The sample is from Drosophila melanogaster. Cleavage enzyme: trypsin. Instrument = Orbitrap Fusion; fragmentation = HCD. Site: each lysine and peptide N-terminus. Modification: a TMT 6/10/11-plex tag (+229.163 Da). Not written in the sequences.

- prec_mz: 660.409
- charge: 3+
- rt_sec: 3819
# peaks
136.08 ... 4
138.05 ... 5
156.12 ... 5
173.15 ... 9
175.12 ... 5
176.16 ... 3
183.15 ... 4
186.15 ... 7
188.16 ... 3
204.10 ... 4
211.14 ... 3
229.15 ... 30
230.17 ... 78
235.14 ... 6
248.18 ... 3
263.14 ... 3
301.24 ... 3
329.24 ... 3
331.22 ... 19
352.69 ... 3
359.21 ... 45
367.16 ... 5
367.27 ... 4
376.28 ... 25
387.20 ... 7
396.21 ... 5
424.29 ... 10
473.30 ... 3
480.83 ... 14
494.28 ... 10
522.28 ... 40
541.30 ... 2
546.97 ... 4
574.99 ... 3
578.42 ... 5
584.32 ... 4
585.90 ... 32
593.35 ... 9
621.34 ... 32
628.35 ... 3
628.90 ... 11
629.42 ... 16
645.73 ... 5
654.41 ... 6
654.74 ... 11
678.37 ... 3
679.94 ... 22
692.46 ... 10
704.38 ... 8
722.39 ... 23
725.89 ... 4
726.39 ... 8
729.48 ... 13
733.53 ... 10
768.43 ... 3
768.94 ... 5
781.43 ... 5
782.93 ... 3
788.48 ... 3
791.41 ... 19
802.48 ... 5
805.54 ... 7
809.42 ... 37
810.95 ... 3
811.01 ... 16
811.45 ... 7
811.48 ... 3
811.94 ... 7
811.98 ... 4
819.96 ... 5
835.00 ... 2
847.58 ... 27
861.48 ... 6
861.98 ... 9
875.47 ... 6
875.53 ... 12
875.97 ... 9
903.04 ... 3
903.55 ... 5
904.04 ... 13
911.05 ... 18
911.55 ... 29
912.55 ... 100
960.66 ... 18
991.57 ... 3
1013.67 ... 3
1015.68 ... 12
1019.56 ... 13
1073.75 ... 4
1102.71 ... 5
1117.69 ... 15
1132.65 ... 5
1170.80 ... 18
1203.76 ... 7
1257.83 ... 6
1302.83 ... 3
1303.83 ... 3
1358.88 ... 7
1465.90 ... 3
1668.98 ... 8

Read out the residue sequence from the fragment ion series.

The 3+ precursor ion, m/z 660.409, has neutral mass 1978.205 Da.

y ladder from the C-terminus, baseline water + proton = 19.018:
y1 376.28: +357.26 = K(+229.16)
y2 733.53: +357.25 = K(+229.16)
y3 847.58: +114.05 = N
y4 960.66: +113.08 = L/I
y5 1073.75: +113.09 = L/I
y6 1170.80: +97.05 = P
y7 1257.83: +87.03 = S
y8 1358.88: +101.05 = T
From the final y ion to the full peptide (MH+): 620.33 = residues not identified by this step

The b ions, taken from the N-terminus, build up from a proton (1.007):
b1 359.21: +358.20 = E with the terminal +229.16
b2 522.28: +163.07 = Y
b3 621.34: +99.06 = V
b4 722.39: +101.05 = T
b5 809.42: +87.03 = S
b7 1019.56: +210.14 = possibly L/I + P (order not shown)
b8 1132.65: +113.09 = L/I
Remaining mass between the last b ion and MH+ - H2O: 828.55 = residues not identified by this step

Peptide: EYVTSPIINKK | calculated mass: 1978.207 Da. The steps do not tell L from I, so the letters chosen there are not shown by the ladders.

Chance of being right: 99%
Explained peaks: 376.28 [y(1) +K]; 733.53 [y(2) +K]; 367.27 [y(2)(2+)]; 847.58 [y(3) +N]; 424.29 [y(3)(2+)]; 960.66 [y(4) +I]; 480.83 [y(4)(2+)]; 1073.75 [y(5) +I]; 1170.80 [y(6) +P]; 585.90 [y(6)(2+)]; 1257.83 [y(7) +S]; 629.42 [y(7)(2+)]; 1358.88 [y(8) +T]; 679.94 [y(8)(2+)]; 729.48 [y(9)(2+) +V]; 811.01 [y(10)(2+) +Y]; 359.21 [b(1) +E]; 522.28 [b(2) +Y]; 621.34 [b(3) +V]; 722.39 [b(4) +T]; 809.42 [b(5) +S]; 1019.56 [b(7) +PI]; 1132.65 [b(8) +I]; 802.48 [b(10)(2+) +NK]; 704.38 [b(4)-H2O]; 791.41 [b(5)-H2O]; 331.22 [a(1)]; 494.28 [a(2)]; 593.35 [a(3)]; 781.43 [a(5)]; 991.57 [a(7)]; 654.41 [parent-H2O(3+)]; 654.74 [parent-NH3(3+)]; 183.15 [internal-PI-CO]; 211.14 [internal-PI]; 235.14 [internal-YV-CO]; 263.14 [internal-YV]; 136.08 [immonium Y]; 230.17 [tag ion]